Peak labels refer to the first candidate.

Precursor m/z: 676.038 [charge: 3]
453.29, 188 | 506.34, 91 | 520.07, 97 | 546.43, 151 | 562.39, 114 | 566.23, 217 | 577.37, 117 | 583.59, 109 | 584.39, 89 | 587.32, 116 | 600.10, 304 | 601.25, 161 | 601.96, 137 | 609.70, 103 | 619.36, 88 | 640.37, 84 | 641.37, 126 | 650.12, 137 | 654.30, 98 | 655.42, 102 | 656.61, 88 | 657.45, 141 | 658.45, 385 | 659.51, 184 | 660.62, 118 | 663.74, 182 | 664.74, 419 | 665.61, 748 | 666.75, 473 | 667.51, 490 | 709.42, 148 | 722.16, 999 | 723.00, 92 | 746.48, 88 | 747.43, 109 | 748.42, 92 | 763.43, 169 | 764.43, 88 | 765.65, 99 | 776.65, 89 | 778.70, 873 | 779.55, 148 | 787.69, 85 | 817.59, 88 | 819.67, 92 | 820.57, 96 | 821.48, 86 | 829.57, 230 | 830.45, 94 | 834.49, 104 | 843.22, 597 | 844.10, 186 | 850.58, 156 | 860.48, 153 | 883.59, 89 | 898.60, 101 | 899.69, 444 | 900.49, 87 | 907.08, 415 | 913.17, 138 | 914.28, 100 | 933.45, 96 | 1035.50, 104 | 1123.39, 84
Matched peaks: y9++ (520.07), y11++ +QY (665.61), y12++ +I (722.16), y13++ +L (778.70), y14++ +E (843.22), y15++ +L (899.69), b5-H2O or y5-NH3 (566.23), y15+++ or b10++ (600.10)
First choice: EVLELIQYNPFPNKPPK [0.99]
Monoisotopic mass: 2025.0935 Da; Bonds covered: 6 of 16; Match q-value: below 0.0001; Neutral mass: 2025.092 Da; Stretches of unproven order: E1-V2, Q7-Y8, N9-K17

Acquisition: The origin of the sample is Magallana gigas. Recorded for this sample: material: gill mitochondria; extract: phosphoprotein-enriched mitochondrial proteins. enzyme=trypsin. Fragmentation was done with CID. Low-resolution MS/MS; allow 0.5 m/z on fragment masses.